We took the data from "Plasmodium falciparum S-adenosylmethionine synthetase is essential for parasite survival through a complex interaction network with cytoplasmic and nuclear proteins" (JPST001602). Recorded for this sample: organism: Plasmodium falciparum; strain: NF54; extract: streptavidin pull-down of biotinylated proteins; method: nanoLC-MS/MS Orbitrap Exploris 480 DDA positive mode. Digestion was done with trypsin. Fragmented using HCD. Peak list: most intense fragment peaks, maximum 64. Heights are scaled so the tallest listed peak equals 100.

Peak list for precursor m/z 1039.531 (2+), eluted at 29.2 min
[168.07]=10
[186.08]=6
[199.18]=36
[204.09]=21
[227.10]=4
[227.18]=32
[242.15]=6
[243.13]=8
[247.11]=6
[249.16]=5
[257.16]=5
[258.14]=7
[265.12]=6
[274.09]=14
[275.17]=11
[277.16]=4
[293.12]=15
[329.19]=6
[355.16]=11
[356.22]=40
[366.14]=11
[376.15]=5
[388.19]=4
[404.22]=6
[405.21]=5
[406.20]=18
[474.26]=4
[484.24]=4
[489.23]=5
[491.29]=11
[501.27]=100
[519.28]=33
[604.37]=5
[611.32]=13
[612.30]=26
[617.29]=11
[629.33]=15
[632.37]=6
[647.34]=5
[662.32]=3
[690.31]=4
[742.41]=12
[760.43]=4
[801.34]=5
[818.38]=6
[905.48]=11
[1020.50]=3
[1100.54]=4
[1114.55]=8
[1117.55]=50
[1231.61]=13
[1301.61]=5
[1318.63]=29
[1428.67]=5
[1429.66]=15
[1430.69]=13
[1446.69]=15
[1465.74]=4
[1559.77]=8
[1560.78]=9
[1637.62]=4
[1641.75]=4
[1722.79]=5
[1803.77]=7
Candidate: LIEYIQSNPDYIQPEQK (confident)
PTMs: none | Elemental formula: C94H144N22O31 | Calculated monoisotopic mass: 2077.0368 Da | Intensity explained: 82% | Measured neutral mass: 2077.047 Da | Residues the ladder does not order: Q16-K17
Peaks accounted for: y2 (275.17); y3 (404.22); y4 (501.27); y5 (629.33); y6 (742.41); y7 (905.48); y8 (1020.50); y9 (1117.55); y10 (1231.61); y11 (1318.63); y12 (1446.69); y13 (1559.77); b2 (227.18); b3 (356.22); b4 (519.28); b5 (632.37); b6 (760.43); y2-H2O (257.16); y2-NH3 (258.14); y4-NH3 (484.24); y5-H2O (611.32); y5-NH3 (612.30); y9-NH3 (1100.54); y11-NH3 (1301.61); y12-H2O (1428.67); y12-NH3 (1429.66); b13-NH3 (1560.78); a2 (199.18); a4 (491.29); a5 (604.37); PE internal (227.10); IQ internal (242.15); IE internal (243.13); YI-CO internal (249.16); EY-CO internal (265.12); YI internal (277.16); EY internal (293.12); IQS internal (329.19); QPE internal (355.16); PDY internal (376.15); IEY-H2O internal (388.19); YIQ internal (405.21); IEY internal (406.20); PDYI internal (489.23); PDYIQ internal (617.29)